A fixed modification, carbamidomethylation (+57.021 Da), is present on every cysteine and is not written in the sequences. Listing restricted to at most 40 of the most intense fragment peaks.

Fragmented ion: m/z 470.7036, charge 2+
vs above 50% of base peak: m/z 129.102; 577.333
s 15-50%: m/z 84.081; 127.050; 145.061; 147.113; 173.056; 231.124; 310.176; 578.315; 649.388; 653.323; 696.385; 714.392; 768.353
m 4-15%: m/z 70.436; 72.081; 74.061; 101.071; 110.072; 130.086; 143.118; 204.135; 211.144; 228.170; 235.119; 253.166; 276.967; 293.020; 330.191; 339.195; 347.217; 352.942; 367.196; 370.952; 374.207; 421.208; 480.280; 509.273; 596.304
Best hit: GDDGSAQYK (very strong)
Modifications: none; Calculated mass: 939.3934 Da; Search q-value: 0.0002
Fragment ions: 129.10 (y1-H2O) | 173.06 (b2) | 84.08 (K-NH3 immonium) | 145.06 (a2) | 653.32 (y6) | 310.18 (y2) | 768.35 (y7) | 147.11 (y1) | 509.27 (y4) | 421.21 (y3-NH3) | 596.30 (y5) | 101.07 (Q immonium) | 130.09 (y1-NH3)

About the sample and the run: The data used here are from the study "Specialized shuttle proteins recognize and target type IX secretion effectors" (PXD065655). The material is from Flavobacterium johnsoniae. Protease: trypsin. Measurements were performed with Q Exactive Plus as the instrument. Fragments with a clear isotope pattern were recalculated as singly charged ions.